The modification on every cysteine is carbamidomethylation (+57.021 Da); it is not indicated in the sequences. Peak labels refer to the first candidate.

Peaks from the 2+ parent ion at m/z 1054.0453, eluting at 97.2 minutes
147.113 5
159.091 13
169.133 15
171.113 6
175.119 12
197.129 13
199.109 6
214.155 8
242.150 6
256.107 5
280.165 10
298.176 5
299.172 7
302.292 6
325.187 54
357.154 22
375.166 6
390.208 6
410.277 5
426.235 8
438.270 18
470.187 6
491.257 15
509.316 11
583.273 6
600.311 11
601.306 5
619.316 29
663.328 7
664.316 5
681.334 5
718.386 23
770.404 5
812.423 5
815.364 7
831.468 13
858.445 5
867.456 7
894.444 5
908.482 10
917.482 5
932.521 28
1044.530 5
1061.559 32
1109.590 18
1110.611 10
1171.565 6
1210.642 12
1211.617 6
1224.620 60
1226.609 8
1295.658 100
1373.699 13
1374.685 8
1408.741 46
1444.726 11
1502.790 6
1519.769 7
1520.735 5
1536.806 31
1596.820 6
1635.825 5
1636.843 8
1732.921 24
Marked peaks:
175.119: y1
390.208: y3
491.257: y4
619.316: y5
718.386: y6
831.468: y7
932.521: y8
1061.559: y9
1224.620: y10
1295.658: y11
1408.741: y12
1536.806: y13
1732.921: y15
917.482: y16++
375.166: b3
812.423: b7
601.306: y5-H2O
1044.530: y9-NH3
1519.769: y13-NH3
858.445: y15-NH3++
908.482: y16-H2O++
256.107: b2-H2O
357.154: b3-H2O
681.334: b6-H2O
169.133: int(PV-CO)
171.113: int(TP-CO)
197.129: int(PV)
199.109: int(TP)
214.155: int(QI-CO)
242.150: int(QI)
280.165: int(TPV-H2O)
298.176: int(TPV)
325.187: int(PVQ)
426.235: int(TPVQ)
438.270: int(PVQI)
159.091: imm W
Peptide: WSTPVQIAYETLVQTTNR
Certainty: high
Not ruled out: none close
Modifications: none
Molecular formula: C94H147N25O30
Share of listed intensity explained: 76%
Bond coverage: 14 of 17
Protein: Uncharacterized protein (Esi_0223_0035, D7FRY6)
Protein positions: 171-188
Observed mass: 2106.076 Da
Order not fixed by the main ion series: W1-S2, P4-V5, T16-N17
Probable co-eluting peptide: SALMFLAYTPLEGIPQAER [z=2] - y5 600.311, y10 1109.590, y11 1210.642, y12 1373.699

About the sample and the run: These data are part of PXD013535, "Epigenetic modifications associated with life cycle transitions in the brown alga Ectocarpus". The biological material was derived from Ectocarpus siliculosus. Sample conditions: strain: Ec32; material: histones from isolated nuclei; extract: acid-extracted histones, SDS-PAGE gel band, protease digest. Protein cleavage by trypsin. Precursors were fragmented using HCD; instrument: Q Exactive HF-X.